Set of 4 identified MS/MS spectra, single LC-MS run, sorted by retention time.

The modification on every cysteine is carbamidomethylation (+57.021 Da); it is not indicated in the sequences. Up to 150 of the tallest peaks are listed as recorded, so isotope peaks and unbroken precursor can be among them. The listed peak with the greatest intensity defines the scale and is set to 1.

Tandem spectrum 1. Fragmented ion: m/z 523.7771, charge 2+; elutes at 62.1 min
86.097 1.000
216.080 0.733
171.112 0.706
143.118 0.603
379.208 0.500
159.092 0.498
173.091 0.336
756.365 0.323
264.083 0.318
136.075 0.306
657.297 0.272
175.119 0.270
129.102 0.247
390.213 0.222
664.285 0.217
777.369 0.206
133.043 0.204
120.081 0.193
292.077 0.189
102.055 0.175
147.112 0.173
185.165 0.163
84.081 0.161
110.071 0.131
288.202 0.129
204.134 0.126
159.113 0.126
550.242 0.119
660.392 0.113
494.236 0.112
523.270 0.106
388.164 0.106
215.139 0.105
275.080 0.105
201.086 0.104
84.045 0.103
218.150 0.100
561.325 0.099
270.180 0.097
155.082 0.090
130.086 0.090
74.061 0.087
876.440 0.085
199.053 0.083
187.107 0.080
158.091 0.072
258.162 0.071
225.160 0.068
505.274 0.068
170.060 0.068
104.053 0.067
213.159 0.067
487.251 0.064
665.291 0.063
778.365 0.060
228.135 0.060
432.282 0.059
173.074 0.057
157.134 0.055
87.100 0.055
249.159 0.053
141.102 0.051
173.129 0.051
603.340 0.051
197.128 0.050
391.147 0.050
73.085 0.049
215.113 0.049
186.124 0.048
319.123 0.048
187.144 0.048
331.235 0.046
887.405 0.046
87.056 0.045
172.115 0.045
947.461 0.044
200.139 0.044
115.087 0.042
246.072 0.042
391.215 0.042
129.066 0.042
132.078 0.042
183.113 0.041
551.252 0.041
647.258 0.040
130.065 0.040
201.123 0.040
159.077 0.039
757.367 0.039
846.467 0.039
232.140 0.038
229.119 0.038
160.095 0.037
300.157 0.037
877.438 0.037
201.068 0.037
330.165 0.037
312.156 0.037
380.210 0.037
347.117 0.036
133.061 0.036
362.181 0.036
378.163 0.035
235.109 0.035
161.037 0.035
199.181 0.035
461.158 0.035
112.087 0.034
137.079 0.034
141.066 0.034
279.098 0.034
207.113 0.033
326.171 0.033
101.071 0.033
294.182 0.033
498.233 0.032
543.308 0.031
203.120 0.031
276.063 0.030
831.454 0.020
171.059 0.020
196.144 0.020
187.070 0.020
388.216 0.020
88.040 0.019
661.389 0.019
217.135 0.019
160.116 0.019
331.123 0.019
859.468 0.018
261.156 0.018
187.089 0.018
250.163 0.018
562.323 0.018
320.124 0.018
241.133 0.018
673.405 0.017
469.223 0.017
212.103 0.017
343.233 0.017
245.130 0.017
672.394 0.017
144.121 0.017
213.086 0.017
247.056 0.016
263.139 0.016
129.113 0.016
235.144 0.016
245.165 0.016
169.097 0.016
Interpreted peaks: 147.112 [y1 +K] | 204.134 [y2 +G] | 390.213 [y3 +W] | 550.242 [y4 +C] | 664.285 [y5 +N] | 777.369 [y6 +L] | 876.440 [y7 +V] | 171.112 [b2 +VA] | 270.180 [b3 +V] | 129.102 [y1-H2O] | 130.086 [y1-NH3] | 186.124 [y2-H2O] | 187.107 [y2-NH3] | 647.258 [y5-NH3] | 143.118 [a2] | 388.164 [internal LNC] | 461.158 [internal NCW] | 84.081 [imm(K-NH3)] | 86.097 [imm(L/I)] | 87.056 [imm(N)] | 133.043 [imm(C(cam))] | 159.092 [imm(W)] | 87.100 [imm(L/I) iso1] | 144.121 [a2 iso1] | 160.095 [imm(W) iso1] | 172.115 [b2 iso1] | 391.215 [y3 iso1] | 665.291 [y5 iso1] | 778.365 [y6 iso1] | 877.438 [y7 iso1]
First choice: VAVLNCWGK 0.99
Precursor error: +1.7 ppm
Cleavages seen: 7 of 8

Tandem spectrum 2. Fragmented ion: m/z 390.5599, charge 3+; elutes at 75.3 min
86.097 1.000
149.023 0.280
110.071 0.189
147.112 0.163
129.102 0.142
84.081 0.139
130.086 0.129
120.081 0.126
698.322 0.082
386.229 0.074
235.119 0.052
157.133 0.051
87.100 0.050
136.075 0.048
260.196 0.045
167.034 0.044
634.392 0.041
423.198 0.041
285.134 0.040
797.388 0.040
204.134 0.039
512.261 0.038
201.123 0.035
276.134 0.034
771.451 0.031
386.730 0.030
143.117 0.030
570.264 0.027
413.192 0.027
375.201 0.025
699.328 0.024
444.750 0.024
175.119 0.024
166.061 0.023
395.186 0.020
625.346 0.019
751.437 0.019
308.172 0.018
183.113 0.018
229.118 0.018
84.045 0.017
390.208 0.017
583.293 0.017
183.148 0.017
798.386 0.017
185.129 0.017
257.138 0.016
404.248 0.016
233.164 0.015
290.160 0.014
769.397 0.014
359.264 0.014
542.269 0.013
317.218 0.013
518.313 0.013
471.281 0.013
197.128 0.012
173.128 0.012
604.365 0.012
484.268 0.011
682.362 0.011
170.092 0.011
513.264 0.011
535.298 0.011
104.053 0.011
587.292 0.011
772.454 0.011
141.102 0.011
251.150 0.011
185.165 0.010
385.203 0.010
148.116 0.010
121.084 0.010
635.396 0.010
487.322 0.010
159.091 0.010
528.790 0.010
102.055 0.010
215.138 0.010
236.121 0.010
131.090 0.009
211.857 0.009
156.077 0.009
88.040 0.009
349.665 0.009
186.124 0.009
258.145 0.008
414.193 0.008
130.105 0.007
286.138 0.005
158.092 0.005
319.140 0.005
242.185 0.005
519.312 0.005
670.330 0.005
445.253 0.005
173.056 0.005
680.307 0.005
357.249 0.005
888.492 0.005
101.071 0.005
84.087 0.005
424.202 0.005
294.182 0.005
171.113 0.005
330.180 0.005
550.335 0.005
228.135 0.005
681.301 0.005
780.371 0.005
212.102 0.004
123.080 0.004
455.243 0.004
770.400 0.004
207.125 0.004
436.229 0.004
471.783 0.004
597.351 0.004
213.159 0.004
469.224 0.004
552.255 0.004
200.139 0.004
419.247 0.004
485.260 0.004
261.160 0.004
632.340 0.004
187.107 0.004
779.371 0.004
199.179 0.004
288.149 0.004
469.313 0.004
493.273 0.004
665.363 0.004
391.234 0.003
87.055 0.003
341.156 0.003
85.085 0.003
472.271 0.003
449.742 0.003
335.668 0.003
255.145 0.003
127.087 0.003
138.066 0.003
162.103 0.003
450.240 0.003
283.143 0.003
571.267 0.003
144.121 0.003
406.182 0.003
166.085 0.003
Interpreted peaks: 147.112 [y1 +K] | 204.134 [y2 +G] | 317.218 [y3 +L] | 404.248 [y4 +S] | 604.365 [y6 +SI] | 751.437 [y7 +F] | 888.492 [y8 +H] | 444.750 [y8²⁺] | 493.273 [y9²⁺ +P] | 528.790 [y10²⁺ +A] | 185.129 [b2 +LA] | 129.102 [y1-H2O] | 130.086 [y1-NH3] | 186.124 [y2-H2O] | 187.107 [y2-NH3] | 484.268 [y9-H2O²⁺] | 157.133 [a2] | 143.117 [internal LG-CO] | 171.113 [internal LG] | 173.128 [internal SI-CO] | 183.113 [internal SI-H2O] | 201.123 [internal SI] | 207.125 [internal PH-CO] | 235.119 [internal PH] | 257.138 [internal HF-CO] | 258.145 [internal SLG] | 285.134 [internal HF] | 84.081 [imm(K-NH3)] | 86.097 [imm(L/I)] | 110.071 [imm(H)] | 120.081 [imm(F)] | 85.085 [imm(K-NH3) iso1] | 87.100 [imm(L/I) iso1] | 121.084 [imm(F) iso1] | 130.105 [y1-H2O iso1] | 131.090 [y1-NH3 iso1] | 144.121 [internal LG-CO iso1] | 148.116 [y1 iso1] | 236.121 [internal PH iso1] | 286.138 [internal HF iso1] | 445.253 [y8²⁺ iso1]
First choice: LAPHFSISLGK 0.99
Precursor error: -2.2 ppm
Cleavages seen: 9 of 10

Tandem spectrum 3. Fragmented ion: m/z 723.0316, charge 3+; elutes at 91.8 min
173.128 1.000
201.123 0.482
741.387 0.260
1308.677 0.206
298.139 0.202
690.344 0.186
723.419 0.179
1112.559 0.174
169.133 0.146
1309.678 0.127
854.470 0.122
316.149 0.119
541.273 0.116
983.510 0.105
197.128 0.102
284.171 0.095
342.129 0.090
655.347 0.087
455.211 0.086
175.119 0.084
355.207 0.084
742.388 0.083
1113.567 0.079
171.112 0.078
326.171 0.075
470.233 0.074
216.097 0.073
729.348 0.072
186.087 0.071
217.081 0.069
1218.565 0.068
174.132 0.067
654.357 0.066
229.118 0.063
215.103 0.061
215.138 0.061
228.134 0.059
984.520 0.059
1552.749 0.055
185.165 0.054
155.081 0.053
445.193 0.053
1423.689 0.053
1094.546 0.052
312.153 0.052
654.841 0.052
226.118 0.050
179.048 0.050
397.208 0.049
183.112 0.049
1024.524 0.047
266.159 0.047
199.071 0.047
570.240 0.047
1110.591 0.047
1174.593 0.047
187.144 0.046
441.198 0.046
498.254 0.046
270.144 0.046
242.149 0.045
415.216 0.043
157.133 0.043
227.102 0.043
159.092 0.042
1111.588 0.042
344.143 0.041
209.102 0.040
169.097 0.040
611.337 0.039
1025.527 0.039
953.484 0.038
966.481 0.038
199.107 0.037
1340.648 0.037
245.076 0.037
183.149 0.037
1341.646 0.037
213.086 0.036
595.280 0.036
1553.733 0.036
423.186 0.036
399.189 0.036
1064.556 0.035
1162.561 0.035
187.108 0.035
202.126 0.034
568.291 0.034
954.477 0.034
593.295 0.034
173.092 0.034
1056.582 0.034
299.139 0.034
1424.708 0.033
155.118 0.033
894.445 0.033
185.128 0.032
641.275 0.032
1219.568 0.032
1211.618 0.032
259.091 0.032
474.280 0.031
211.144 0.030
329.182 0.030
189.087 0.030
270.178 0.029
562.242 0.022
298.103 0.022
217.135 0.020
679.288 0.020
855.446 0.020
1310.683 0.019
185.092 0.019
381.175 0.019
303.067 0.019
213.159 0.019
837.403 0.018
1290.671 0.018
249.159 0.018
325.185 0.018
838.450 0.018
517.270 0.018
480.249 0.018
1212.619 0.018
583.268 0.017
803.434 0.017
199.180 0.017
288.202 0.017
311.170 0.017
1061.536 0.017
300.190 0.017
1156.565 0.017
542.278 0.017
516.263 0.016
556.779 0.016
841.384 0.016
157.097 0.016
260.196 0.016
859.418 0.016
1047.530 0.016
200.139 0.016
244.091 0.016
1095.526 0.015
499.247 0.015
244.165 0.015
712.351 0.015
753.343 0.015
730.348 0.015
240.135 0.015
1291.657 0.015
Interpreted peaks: 284.171 [y2 +HK] | 355.207 [y3 +A] | 470.233 [y4 +D] | 541.273 [y5 +A] | 654.357 [y6 +L] | 741.387 [y7 +S] | 854.470 [y8 +I] | 983.510 [y9 +E] | 1112.559 [y10 +E] | 556.779 [y10²⁺] | 1211.618 [y11 +V] | 1308.677 [y12 +P] | 654.841 [y12²⁺] | 1423.689 [y13 +D] | 712.351 [y13²⁺] | 1552.749 [y14 +E] | 201.123 [b2 +TV] | 300.190 [b3 +V] | 415.216 [b4 +D] | 516.263 [b5 +T] | 266.159 [y2-H2O] | 966.481 [y9-NH3] | 1094.546 [y10-H2O] | 1095.526 [y10-NH3] | 1290.671 [y12-H2O] | 1291.657 [y12-NH3] | 1024.524 [y19-H2O²⁺] | 183.112 [b2-H2O] | 397.208 [b4-H2O] | 498.254 [b5-H2O] | 841.384 [b8-H2O] | 173.128 [a2] | 157.133 [internal LA-CO] | 169.133 [internal PV-CO] | 185.092 [internal DP-CO] | 185.128 [internal LA] | 187.108 [internal VD-CO] | 189.087 [internal DT-CO] | 197.128 [internal PV] | 199.071 [internal DT-H2O] | 209.102 [internal AH] | 213.086 [internal DP] | 215.103 [internal VD] | 217.081 [internal DT] | 229.118 [internal VE] | 245.076 [internal ED] | 259.091 [internal EE] | 298.139 [internal VDT-H2O] | 312.153 [internal DPV] | 316.149 [internal VDT] | 326.171 [internal PVE] | 342.129 [internal EDP] | 344.143 [internal VED] | 441.198 [internal VEDP] | 445.193 [internal DTVE] | 455.211 [internal PVEE] | 174.132 [a2 iso1] | 202.126 [b2 iso1] | 299.139 [internal VDT-H2O iso1] | 542.278 [y5 iso1] | 742.388 [y7 iso1] | 984.520 [y9 iso1] | 1113.567 [y10 iso1] | 1212.619 [y11 iso1] | 1309.678 [y12 iso1] | 1310.683 [y12 iso2]
First choice: TVVDTVEDPVEEISLADAHK 0.98
Precursor error: +1.7 ppm
Cleavages seen: 17 of 19

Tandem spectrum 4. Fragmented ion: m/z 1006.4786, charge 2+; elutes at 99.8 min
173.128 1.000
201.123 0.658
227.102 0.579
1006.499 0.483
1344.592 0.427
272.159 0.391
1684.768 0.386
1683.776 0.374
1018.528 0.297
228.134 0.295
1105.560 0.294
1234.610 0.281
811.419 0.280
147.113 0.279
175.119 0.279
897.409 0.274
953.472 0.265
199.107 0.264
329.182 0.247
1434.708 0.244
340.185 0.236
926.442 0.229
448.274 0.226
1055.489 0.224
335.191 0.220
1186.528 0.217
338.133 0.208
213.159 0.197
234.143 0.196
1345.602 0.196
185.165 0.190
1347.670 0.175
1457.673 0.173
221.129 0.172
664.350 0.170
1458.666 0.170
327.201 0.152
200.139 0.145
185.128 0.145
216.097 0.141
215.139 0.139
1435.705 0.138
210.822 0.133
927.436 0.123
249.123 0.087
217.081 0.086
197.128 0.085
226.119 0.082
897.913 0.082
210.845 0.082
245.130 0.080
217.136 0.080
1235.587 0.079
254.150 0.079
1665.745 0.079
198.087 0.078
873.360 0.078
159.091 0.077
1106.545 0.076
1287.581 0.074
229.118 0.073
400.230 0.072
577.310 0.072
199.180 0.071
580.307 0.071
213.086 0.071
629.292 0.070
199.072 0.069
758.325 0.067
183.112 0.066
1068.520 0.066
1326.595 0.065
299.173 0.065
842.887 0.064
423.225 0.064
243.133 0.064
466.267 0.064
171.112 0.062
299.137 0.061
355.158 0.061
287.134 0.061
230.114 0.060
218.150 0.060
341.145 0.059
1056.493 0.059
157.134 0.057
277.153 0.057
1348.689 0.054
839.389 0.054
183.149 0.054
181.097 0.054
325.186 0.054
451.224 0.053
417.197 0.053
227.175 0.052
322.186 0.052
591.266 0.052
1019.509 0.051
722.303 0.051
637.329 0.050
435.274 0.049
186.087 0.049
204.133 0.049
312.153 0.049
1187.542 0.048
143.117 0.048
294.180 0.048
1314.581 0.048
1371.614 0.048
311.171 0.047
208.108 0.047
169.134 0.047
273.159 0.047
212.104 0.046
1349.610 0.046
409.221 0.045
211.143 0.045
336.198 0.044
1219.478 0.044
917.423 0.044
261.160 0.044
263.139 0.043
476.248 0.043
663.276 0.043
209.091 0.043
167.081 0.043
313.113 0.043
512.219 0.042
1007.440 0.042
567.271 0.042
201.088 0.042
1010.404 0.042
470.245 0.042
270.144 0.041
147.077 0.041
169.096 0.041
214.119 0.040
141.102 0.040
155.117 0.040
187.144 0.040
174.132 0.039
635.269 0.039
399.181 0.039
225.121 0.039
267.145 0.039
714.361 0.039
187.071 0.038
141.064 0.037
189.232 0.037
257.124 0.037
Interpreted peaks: 147.113 [y1 +K] | 234.143 [y2 +S] | 335.191 [y3 +T] | 448.274 [y4 +L] | 577.310 [y5 +E] | 664.350 [y6 +S] | 811.419 [y7 +F] | 926.442 [y8 +D] | 1055.489 [y9 +E] | 1186.528 [y10 +M] | 1287.581 [y11 +T] | 1344.592 [y12 +G] | 1457.673 [y13 +L] | 1683.776 [y15 +PE] | 201.123 [b2 +TV] | 329.182 [b3 +Q] | 1326.595 [y12-H2O] | 1665.745 [y15-H2O] | 897.409 [y16-H2O²⁺] | 183.112 [b2-H2O] | 311.171 [b3-H2O] | 312.153 [b3-NH3] | 173.128 [a2] | 254.150 [internal LGT-H2O] | 272.159 [internal LGT] | 325.186 [internal VQP] | 340.185 [internal PEL] | 355.158 [internal QPE] | 629.292 [internal PELGTM] | 174.132 [a2 iso1] | 336.198 [y3 iso1] | 897.913 [y16-H2O²⁺ iso1] | 1056.493 [y9 iso1] | 1187.542 [y10 iso1] | 1345.602 [y12 iso1] | 1458.666 [y13 iso1] | 1684.768 [y15 iso1]
First choice: TVQPELGTMEDFSELTSK 0.99
Precursor error: -1.5 ppm
Cleavages seen: 15 of 17

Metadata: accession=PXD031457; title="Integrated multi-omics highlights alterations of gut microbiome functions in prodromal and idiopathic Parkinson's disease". Recorded for this sample: organism: human gut metagenome; material: feces. Digestion of the proteins employed trypsin. The spectra were recorded on Q Exactive HF.